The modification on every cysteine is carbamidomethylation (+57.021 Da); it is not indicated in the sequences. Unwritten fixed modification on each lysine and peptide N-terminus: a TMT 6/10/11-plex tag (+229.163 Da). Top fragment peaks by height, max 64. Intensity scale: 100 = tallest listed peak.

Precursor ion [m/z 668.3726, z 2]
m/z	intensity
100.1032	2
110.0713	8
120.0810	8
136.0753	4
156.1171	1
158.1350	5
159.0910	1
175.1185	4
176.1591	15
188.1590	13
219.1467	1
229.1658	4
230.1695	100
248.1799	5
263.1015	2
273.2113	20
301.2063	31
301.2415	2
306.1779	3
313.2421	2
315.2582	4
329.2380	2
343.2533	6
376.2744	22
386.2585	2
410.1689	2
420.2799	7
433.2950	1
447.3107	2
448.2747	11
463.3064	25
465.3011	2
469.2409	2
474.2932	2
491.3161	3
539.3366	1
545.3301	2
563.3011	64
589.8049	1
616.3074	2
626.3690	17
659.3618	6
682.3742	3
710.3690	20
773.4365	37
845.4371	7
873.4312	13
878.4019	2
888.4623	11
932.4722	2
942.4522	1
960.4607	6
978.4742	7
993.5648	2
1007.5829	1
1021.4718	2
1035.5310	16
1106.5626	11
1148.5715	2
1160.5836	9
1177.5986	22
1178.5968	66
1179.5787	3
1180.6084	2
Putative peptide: AFDFYSK 0.99
PTMs: only the fixed ones; Formula: C59[13C]8H96N10[15N]2O16; Calculated monoisotopic mass: 1334.7276 Da; Error: +2.3 ppm; Cleavages seen: 6 of 6; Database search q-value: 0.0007; Protein: UspA domain-containing protein (NEMVEDRAFT_v1g246422, A7SNQ4); Species: Nematostella vectensis; Measured neutral mass: 1334.731 Da; Residues the ladder does not order: none
Matched peaks:
intact tag: 230.1695
b(3)+: 563.3011
y(4)+: 773.4365
b(1)+: 301.2063
y(2)+: 463.3064
y(1)+: 376.2744
b(4)+: 710.3690
a(1)+: 273.2113
y(3)+: 626.3690
y(6)+: 1035.5310
b(5)+: 873.4312
b(2)+: 448.2747
y(5)+: 888.4623
immonium F: 120.0810
a(2)+: 420.2799
a(5)+: 845.4371
b(6)+: 960.4607
precursor-H2O++: 659.3618
immonium Y: 136.0753
a(4)+: 682.3742
int(FD): 263.1015
a(6)+: 932.4722
int(FDF): 410.1689
b(6)-H2O+: 942.4522

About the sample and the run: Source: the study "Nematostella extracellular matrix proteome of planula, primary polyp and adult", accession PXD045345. The sample was prepared from Nematostella vectensis. Sample details: material: decellularized mesoglea (extracellular matrix). The sample was digested using trypsin. Mass spectrometer used: Q Exactive.